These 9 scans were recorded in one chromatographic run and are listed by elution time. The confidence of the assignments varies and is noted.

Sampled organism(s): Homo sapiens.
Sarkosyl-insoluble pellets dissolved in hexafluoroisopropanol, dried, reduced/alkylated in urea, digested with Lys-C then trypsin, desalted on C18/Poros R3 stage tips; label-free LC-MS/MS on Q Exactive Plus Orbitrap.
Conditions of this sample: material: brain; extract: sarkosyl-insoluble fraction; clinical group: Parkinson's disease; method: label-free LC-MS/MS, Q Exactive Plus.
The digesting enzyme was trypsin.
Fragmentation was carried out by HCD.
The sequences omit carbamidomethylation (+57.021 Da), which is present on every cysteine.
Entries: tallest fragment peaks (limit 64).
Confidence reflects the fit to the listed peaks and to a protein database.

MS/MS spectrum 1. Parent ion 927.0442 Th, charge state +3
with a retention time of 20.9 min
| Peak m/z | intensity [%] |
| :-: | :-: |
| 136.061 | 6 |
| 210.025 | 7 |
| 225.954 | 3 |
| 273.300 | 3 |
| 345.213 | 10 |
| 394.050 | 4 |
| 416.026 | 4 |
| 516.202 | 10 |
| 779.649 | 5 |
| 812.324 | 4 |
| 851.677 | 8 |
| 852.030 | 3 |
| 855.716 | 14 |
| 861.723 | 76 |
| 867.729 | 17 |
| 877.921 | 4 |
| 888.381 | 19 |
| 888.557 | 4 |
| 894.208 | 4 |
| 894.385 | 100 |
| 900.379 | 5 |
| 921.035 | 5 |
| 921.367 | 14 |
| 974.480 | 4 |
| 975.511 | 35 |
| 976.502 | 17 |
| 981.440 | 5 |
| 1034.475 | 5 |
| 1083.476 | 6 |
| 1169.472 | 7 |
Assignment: unidentified

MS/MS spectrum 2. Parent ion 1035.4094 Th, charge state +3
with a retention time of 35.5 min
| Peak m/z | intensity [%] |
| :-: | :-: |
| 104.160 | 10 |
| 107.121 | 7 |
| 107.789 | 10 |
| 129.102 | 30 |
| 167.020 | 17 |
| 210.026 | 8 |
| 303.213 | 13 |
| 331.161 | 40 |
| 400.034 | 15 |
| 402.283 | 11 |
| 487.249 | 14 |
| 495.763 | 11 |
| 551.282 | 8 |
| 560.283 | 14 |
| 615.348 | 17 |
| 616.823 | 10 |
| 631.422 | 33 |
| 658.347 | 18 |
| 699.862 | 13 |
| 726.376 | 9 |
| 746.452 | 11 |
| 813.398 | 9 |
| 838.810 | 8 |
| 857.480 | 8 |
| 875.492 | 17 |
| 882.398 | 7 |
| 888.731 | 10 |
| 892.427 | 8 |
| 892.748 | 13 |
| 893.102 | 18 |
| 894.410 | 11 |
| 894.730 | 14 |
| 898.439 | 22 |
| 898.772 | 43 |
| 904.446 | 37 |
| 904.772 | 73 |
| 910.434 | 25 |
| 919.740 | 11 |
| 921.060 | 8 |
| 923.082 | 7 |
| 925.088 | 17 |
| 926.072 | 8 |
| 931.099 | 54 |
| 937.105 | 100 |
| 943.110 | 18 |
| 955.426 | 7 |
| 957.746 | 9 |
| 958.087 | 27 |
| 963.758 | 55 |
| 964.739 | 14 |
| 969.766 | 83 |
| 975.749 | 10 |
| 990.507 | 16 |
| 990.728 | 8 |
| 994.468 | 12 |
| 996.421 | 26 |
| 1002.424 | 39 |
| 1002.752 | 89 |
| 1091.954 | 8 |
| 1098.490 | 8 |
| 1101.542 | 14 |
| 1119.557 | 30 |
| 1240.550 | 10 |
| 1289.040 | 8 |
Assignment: none found

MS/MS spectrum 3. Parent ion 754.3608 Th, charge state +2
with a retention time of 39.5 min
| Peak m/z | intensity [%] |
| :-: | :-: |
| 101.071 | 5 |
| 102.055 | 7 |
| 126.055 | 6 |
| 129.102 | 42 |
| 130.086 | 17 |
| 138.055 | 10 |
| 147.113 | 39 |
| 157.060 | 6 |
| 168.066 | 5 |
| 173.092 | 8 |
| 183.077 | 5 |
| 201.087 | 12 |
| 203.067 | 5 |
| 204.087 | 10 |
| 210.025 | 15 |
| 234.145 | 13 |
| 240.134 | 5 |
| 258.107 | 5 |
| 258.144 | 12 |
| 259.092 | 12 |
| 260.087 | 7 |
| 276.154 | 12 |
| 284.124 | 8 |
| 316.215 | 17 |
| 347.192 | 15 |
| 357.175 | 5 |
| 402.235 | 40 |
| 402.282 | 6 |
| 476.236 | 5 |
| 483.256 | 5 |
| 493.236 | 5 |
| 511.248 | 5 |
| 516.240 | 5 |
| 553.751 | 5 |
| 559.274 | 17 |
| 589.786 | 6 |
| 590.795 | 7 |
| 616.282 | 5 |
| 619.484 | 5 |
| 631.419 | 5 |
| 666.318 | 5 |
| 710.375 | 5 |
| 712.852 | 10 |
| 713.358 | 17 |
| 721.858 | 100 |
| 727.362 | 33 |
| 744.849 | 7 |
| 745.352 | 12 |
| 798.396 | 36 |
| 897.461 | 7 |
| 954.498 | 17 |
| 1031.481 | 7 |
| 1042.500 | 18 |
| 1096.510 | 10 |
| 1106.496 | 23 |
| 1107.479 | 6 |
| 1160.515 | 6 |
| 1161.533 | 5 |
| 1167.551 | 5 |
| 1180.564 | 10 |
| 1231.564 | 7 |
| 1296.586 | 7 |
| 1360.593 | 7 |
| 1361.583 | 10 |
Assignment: none found

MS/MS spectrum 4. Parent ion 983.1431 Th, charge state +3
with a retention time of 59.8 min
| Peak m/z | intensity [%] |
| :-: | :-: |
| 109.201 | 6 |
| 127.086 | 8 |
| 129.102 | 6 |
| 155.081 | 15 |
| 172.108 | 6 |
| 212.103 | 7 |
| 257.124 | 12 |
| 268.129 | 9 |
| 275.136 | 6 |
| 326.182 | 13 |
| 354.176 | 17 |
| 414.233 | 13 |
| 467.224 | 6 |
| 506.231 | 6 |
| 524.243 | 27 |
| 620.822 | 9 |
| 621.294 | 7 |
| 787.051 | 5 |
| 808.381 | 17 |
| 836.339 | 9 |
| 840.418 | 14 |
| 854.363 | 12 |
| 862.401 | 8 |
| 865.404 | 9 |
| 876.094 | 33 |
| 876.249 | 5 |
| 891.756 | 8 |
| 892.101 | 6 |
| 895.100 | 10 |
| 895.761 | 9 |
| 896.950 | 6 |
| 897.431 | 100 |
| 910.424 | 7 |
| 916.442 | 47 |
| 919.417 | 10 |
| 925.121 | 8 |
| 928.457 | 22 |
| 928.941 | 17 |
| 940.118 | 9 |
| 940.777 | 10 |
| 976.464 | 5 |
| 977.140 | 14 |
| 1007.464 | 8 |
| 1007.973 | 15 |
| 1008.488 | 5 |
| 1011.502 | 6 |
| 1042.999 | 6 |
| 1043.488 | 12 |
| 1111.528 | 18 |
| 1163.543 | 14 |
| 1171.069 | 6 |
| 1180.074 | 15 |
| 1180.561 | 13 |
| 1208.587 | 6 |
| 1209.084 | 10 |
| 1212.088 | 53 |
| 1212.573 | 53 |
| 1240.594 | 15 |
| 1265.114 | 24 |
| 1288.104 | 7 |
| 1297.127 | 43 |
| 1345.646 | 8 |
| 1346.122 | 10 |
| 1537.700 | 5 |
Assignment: no peptide assigned

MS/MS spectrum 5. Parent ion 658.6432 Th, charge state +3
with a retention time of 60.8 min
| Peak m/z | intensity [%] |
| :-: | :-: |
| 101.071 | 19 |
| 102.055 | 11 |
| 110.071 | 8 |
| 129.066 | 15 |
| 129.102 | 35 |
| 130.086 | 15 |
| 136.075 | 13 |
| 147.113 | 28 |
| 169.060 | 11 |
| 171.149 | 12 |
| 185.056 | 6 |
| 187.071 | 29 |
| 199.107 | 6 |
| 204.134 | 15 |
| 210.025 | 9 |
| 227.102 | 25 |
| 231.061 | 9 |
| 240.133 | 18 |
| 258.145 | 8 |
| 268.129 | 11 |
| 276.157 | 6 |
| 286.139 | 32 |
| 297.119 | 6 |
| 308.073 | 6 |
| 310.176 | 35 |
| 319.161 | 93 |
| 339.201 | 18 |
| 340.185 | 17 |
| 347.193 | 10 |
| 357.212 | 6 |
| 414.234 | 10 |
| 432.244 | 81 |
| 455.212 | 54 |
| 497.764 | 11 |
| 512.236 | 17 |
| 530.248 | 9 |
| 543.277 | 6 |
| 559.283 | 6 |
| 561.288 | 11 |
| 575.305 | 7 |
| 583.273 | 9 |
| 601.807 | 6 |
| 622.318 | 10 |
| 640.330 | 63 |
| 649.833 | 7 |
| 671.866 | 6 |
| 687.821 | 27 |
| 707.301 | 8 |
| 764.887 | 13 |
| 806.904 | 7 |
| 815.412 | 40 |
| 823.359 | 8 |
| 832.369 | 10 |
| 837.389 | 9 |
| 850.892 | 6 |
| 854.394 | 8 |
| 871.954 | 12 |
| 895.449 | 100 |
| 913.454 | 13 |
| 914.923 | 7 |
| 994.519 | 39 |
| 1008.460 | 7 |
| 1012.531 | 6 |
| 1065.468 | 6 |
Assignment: none found

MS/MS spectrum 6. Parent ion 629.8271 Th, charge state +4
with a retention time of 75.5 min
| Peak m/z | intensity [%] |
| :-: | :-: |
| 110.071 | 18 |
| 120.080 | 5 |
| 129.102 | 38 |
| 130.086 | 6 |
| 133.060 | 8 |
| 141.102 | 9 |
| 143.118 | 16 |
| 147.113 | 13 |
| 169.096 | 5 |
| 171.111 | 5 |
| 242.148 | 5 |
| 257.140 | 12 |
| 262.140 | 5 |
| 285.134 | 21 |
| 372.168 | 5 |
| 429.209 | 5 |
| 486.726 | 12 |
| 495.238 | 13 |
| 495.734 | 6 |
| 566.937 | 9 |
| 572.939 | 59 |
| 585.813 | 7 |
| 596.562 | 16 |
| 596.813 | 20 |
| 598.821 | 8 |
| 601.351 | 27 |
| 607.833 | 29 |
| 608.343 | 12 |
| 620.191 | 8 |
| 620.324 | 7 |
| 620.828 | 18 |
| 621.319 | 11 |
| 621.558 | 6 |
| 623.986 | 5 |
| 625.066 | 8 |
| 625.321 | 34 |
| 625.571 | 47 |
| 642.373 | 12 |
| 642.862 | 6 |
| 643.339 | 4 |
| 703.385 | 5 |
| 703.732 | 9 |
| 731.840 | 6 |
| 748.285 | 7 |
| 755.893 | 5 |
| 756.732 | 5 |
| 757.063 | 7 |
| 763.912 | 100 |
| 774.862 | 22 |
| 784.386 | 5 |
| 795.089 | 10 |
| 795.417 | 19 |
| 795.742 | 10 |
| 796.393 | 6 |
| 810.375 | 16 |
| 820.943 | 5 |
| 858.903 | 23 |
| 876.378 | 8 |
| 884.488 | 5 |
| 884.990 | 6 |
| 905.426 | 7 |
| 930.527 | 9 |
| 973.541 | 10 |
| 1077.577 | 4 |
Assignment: unknown

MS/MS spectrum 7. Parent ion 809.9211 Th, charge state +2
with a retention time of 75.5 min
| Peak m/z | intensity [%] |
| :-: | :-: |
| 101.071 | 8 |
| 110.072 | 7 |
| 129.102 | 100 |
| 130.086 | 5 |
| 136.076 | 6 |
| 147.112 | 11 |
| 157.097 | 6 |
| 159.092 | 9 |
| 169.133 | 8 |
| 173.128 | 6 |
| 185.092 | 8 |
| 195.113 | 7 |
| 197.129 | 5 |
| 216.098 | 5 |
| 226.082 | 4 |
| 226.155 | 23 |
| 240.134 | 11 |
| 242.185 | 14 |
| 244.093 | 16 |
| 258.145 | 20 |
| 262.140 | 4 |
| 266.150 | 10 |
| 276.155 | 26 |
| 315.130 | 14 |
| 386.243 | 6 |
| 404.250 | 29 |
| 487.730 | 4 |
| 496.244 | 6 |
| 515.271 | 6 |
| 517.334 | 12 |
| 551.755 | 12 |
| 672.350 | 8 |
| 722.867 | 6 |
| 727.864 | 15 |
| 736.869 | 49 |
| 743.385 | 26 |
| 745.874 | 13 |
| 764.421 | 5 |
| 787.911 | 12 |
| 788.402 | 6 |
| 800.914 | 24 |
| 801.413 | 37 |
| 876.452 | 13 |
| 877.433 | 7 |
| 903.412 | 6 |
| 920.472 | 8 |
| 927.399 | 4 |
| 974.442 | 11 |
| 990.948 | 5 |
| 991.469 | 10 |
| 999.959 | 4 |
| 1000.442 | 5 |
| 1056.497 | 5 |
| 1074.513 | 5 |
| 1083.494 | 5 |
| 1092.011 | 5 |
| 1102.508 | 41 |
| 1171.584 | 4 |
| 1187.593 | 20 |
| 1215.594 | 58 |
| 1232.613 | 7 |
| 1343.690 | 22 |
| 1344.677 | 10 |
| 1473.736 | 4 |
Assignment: TAWRLDCAQLKEK, 0.99
Source protein: 2',3'-cyclic-nucleotide 3'-phosphodiesterase (CNP, P09543)
Peak labels:
101.07: immonium Q
129.10: y1-H2O
130.09: y1-NH3
147.11: y1
159.09: immonium W
242.19: internal-LK
258.15: y2-H2O
276.16: y2
386.24: y3-H2O
404.25: y3
487.73: b8++
496.24: y8++
515.27: b4
517.33: y4
551.76: b9++
672.35: b11++
727.86: b12-H2O++
736.87: b12++
743.39: b6
800.91: p-H2O++
801.41: p-NH3++
876.45: y7
903.41: b7
974.44: b8
991.47: y8
1074.51: a9
1102.51: b9
1187.59: a10
1215.59: b10
1343.69: b11

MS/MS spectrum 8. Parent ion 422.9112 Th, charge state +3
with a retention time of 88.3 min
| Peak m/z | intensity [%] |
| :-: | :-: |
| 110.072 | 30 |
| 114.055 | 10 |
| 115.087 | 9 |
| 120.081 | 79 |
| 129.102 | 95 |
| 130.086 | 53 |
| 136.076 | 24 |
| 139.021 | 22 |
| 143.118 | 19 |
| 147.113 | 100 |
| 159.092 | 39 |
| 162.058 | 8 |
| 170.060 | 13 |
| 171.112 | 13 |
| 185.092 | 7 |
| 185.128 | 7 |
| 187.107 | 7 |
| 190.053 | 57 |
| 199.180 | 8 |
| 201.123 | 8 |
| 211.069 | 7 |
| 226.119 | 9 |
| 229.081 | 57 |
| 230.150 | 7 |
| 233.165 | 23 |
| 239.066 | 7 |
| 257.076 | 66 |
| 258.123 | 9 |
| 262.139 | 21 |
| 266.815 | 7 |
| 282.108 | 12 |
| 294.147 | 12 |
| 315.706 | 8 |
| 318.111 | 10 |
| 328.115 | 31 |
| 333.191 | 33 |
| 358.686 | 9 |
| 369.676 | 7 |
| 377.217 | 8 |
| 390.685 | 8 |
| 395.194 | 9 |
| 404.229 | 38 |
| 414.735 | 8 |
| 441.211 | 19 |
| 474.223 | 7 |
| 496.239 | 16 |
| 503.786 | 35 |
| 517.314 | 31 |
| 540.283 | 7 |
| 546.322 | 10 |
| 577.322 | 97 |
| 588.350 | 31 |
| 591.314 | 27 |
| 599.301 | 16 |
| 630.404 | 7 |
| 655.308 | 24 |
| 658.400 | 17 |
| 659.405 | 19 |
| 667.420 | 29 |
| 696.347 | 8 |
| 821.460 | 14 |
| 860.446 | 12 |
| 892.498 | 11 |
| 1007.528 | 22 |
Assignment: IFQRLIYADK, 0.95
Source protein: Ubiquitin-protein ligase E3C (UBE3C, Q15386)
Peak labels:
120.08: immonium F
129.10: y1-H2O
130.09: y1-NH3
136.08: immonium Y
147.11: y1
233.17: a2
262.14: y2
496.24: y4
503.79: y8++
577.32: y9++
591.31: y5-H2O
630.40: a5
658.40: b5

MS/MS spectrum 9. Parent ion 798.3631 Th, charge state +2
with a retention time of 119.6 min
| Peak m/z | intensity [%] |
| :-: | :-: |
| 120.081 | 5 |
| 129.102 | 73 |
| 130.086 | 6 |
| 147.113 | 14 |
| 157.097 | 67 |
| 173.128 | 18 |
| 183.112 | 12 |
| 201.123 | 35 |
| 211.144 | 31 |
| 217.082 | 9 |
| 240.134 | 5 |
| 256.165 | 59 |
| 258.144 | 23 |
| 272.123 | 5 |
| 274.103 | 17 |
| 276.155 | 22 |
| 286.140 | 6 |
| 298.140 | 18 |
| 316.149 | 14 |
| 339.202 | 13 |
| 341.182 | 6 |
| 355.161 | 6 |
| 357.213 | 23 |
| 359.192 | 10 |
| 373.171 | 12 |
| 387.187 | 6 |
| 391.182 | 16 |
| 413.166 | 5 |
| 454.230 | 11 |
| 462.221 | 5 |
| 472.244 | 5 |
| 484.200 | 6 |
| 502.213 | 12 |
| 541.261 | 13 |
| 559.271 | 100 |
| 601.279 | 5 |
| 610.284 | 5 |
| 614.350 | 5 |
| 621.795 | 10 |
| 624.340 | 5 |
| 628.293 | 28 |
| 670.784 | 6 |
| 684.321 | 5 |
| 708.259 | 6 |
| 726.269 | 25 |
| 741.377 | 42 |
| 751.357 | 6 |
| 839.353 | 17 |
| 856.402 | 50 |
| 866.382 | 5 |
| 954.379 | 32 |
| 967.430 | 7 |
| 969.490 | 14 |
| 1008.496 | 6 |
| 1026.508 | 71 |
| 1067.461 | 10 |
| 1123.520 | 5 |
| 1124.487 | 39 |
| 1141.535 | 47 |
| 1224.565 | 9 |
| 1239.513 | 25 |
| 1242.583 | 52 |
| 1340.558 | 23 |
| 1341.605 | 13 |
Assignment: no peptide assigned